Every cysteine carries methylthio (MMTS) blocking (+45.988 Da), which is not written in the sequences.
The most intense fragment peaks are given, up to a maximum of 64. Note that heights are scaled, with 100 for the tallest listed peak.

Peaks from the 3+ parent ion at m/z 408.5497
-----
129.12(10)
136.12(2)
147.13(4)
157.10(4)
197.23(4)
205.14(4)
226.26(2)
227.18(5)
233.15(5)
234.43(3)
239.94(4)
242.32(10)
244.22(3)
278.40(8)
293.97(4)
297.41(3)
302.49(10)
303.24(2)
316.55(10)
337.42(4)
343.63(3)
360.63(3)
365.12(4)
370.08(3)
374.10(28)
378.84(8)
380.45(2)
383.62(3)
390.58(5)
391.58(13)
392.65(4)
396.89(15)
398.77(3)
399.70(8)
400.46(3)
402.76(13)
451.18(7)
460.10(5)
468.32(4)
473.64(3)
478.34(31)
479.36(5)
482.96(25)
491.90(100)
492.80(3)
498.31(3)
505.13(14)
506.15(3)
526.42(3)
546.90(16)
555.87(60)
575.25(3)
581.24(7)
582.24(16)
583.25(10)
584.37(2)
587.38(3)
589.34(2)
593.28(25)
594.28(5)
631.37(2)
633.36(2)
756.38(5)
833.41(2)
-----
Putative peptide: LKPEYDSLMK 99%
Elemental formula: C55H90N12O17S; Monoisotopic mass: 1222.6268 Da; Matched intensity: 67%; Backbone bonds with an ion: 8 of 9; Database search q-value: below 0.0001; Protein match: Obg-like ATPase 1 (BEMITA_LOCUS12473, A0A9P0F9Q9); Protein positions: 178-187; Species: Bemisia tabaci; Precursor neutral mass: 1222.627 Da
Peak identities: {"129.12": "y1-H2O", "136.12": "immonium Y", "147.13": "y1", "242.32": "b2", "278.40": "y2", "297.41": "y5++", "316.55": "b5++", "374.10": "b6++", "378.84": "y6++", "391.58": "y3", "392.65": "y3 isotope", "402.76": "prec-H2O+++", "468.32": "b4", "478.34": "y4", "479.36": "y4 isotope", "482.96": "y8-H2O++", "491.90": "y8++", "546.90": "y9-H2O++", "555.87": "y9++", "593.28": "y5", "594.28": "y5 isotope", "631.37": "b5", "756.38": "y6", "833.41": "b7"}

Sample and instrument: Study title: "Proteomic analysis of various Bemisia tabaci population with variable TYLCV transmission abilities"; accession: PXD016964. Species of origin: Bemisia tabaci. Recorded for this sample: material: whole adult insects; medium: cotton seedlings. The peptides result from digestion with trypsin. The instrument in this experiment was LTQ Orbitrap Velos. Fragment masses are of low resolution, good to about 0.5 m/z.